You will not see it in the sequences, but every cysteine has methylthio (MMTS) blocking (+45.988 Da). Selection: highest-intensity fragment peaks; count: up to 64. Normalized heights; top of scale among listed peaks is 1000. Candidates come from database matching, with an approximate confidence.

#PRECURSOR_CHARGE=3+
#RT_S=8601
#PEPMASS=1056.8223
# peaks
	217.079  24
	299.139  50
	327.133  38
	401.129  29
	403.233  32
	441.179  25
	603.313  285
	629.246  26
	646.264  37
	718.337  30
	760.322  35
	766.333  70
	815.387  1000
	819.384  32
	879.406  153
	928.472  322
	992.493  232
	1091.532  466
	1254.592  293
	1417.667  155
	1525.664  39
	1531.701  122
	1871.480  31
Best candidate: TKDEEYLISDDTNLNYYYLPDAELDR
Conf.: 90%
Mods: none
Elemental formula: C140H206N32O52
Precursor mass error: -0.3 ppm
Protein: Decapping nuclease RAI1 (RAI1, P53063)
Residues: 30-55
Order not shown by the fragments: T1-Y6, S9-L14, A22-E23, L24-R26
Annotated peaks: 403.233 y3, 603.313 y5, 718.337 y6, 815.387 y7, 928.472 y8, 1091.532 y9, 1254.592 y10, 1417.667 y11, 1531.701 y12, 766.333 b6, 879.406 b7, 992.493 b8, 819.384 b14(2+), 1525.664 y25-NH3(2+), 299.139 internal YY-CO, 327.133 internal YY, 441.179 internal NYY

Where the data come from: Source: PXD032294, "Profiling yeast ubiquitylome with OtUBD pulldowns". Source organism: Saccharomyces cerevisiae. The study tests an affinity resin built from a high-affinity ubiquitin-binding domain (OtUBD) for enriching ubiquitylated proteins from budding yeast lysates. One experiment compares OtUBD resin with a control resin under native and denaturing lysis. A second compares OtUBD-enriched ubiquitylomes of wild-type yeast with E3 ligase deletion strains (bre1Δ, pib1Δ) by label-free quantitation. Recorded for this sample: material: whole cell lysate, affinity pulldown eluate; medium: YPD; time: mid-exponential phase. The protease here was trypsin. The instrument was Q Exactive.